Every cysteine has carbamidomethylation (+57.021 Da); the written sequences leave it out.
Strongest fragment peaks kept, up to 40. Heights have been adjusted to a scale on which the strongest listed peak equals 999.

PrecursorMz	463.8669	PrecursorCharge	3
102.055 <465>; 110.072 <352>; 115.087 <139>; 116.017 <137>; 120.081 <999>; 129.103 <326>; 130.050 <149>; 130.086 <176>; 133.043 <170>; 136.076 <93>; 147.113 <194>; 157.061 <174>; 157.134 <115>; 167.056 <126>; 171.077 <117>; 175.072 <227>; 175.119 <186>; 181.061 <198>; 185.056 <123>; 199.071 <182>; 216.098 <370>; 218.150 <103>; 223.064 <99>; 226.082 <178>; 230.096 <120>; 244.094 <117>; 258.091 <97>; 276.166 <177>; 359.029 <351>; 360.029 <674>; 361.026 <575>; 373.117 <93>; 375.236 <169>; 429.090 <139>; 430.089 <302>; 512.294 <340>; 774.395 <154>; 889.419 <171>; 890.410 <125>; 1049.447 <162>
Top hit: NEPCDFDHVTR, probability 99%
Chemical formula: C57H84N18O21S
Theoretical neutral mass: 1388.5779 Da
Explained intensity: 45%
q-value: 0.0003
Protein match: DNA methyltransferase (EGV97_02470, A0A7Z6V0X7)
Protein positions: 25-35
Measured neutral mass: 1388.579 Da
Order taken from the database: N1-E2, F6-D7
Fragment matches:
102.055 <465> "imm E"; 110.072 <352> "imm H"; 115.087 <139> "?"; 116.017 <137> "?"; 120.081 <999> "imm F"; 129.103 <326> "?"; 130.050 <149> "?"; 130.086 <176> "?"; 133.043 <170> "imm C(cam)"; 136.076 <93> "?"; 147.113 <194> "?"; 157.061 <174> "?"; 157.134 <115> "?"; 167.056 <126> "?"; 171.077 <117> "?"; 175.072 <227> "?"; 175.119 <186> "y_1"; 181.061 <198> "?"; 185.056 <123> "?"; 199.071 <182> "?"; 216.098 <370> "a_2"; 218.150 <103> "?"; 223.064 <99> "?"; 226.082 <178> "b_2-H2O"; 230.096 <120> "?"; 244.094 <117> "b_2"; 258.091 <97> "?"; 276.166 <177> "y_2"; 359.029 <351> "?"; 360.029 <674> "?"; 361.026 <575> "?"; 373.117 <93> "int(PCD)"; 375.236 <169> "y_3"; 429.090 <139> "?"; 430.089 <302> "?"; 512.294 <340> "y_4"; 774.395 <154> "y_6"; 889.419 <171> "y_7"; 890.410 <125> "?"; 1049.447 <162> "y_8"

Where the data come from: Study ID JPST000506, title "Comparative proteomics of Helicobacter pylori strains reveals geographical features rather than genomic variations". Conditions of this sample: organism: Helicobacter pylori. Proteins were proteolysed with trypsin.